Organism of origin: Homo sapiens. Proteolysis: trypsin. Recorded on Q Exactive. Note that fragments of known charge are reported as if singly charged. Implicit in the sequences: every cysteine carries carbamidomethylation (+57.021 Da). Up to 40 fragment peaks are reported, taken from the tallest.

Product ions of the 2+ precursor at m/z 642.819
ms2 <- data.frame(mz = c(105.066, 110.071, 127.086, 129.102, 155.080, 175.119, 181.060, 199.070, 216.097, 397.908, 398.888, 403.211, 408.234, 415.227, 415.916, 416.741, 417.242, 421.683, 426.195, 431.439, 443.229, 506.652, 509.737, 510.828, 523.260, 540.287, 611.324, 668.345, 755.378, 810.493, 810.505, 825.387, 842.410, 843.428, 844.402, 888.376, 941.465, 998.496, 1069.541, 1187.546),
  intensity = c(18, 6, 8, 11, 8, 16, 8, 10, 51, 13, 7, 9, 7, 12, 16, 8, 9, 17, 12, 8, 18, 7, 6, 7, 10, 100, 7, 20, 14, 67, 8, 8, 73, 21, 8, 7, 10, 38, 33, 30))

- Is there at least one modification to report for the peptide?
  Negative.

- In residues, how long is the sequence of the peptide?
  Residues: 14.

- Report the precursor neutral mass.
  A neutral mass of 1283.623 Da follows from (m/z − 1.00728) × 2.

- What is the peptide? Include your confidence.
  SQAGVSSGAPPGRN (prob. 99%)

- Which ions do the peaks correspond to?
  127.09 internal-PG-CO; 155.08 internal-PG; 199.07 b2-NH3+; 216.10 b2+; 408.23 internal-PPGR; 415.23 a5+; 426.20 b5-NH3+; 443.23 b5+; 523.26 y5-NH3+; 540.29 y5+; 611.32 y6+; 668.35 y7+; 755.38 y8+; 842.41 b10+; 941.47 y10+; 998.50 y11+; 1069.54 y12+

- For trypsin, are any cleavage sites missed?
  1, C-terminal to R13.

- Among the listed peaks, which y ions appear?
  y5, y6, y7, y8, y10, y11 and y12.

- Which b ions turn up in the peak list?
  b2, b5 and b10.

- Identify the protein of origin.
  Nuclear mitotic apparatus protein 1 (NUMA1, Q14980), residues 1887 to 1900.